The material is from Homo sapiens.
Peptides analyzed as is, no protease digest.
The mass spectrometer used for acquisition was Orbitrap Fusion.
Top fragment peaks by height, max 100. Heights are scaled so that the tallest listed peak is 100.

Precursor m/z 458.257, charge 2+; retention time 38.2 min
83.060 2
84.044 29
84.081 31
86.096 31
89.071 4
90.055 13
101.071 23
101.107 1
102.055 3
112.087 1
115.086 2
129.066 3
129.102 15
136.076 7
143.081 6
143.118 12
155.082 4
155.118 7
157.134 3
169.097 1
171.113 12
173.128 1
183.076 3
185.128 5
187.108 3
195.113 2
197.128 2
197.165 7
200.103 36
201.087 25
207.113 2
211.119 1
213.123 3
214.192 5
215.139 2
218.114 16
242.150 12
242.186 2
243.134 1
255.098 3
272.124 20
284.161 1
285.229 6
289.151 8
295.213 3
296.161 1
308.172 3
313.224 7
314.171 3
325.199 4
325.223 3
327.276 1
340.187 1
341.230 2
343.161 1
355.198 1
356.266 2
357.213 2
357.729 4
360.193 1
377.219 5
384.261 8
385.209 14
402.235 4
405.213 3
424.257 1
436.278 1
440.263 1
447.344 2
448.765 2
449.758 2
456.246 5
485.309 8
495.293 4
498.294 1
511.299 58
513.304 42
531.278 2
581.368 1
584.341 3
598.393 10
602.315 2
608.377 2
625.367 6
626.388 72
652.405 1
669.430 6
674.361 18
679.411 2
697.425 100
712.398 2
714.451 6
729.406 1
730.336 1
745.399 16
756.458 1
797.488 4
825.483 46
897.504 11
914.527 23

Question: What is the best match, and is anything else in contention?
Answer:
* GLAYPARPA | very strong, 99%

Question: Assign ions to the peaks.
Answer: y1 +A at 90.06; y2 +P at 187.11; y5 +PAR at 511.30; y6 +Y at 674.36; y7 +A at 745.40; b2 +GL at 171.11; b3 +A at 242.15; b4 +Y at 405.21; b7 +PAR at 729.41; y2-H2O at 169.10; y3-H2O at 325.20; a2 at 143.12; a4 at 377.22; imm L/I at 86.10; imm R-NH3 at 112.09; imm Y at 136.08
Looks chimeric with: KIAAEIAQA (2+), giving y2 at 218.11; b2 at 242.19; y3 at 289.15; b3 at 313.22; b4 at 384.26; y4 at 402.24; b5 at 513.30; y5 at 531.28; y6 at 602.32; b6 at 626.39; b7 at 697.43; b8 at 825.48